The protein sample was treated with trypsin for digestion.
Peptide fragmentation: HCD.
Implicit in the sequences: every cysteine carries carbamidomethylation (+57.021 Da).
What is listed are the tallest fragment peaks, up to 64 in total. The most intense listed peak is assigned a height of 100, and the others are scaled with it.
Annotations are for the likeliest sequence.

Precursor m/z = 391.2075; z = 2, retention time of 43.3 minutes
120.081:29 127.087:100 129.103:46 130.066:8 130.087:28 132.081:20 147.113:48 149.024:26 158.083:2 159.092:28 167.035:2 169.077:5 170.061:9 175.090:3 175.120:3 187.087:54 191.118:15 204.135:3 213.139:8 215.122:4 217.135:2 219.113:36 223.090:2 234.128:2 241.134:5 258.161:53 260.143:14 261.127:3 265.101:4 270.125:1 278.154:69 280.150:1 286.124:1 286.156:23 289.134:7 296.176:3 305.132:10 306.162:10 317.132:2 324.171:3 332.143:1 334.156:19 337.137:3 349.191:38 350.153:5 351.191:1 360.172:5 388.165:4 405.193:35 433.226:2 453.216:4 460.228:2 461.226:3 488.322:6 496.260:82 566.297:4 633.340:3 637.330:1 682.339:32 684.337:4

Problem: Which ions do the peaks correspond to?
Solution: [(120.081, "immonium F"), (129.103, "y1-H2O"), (130.087, "y1-NH3"), (147.113, "y1"), (159.092, "immonium W"), (191.118, "int(FA-CO)"), (219.113, "int(FA)"), (258.161, "a2"), (260.143, "y2-H2O"), (261.127, "y2-NH3"), (278.154, "y2"), (286.156, "b2"), (306.162, "int(WF-CO)"), (334.156, "int(WF)"), (349.191, "y3"), (350.153, "int(FAM)"), (405.193, "int(WFA)"), (433.226, "b3"), (496.260, "y4"), (682.339, "y5")]

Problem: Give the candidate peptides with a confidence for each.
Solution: VWFAMK, probability 98%

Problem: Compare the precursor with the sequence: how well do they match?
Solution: Theoretical m/z = 391.2069, thus error = +1.5 ppm.

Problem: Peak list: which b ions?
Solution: b2 and b3.

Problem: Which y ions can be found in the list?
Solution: y1, y2, y3, y4 and y5.

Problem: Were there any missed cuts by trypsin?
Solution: Zero missed sites.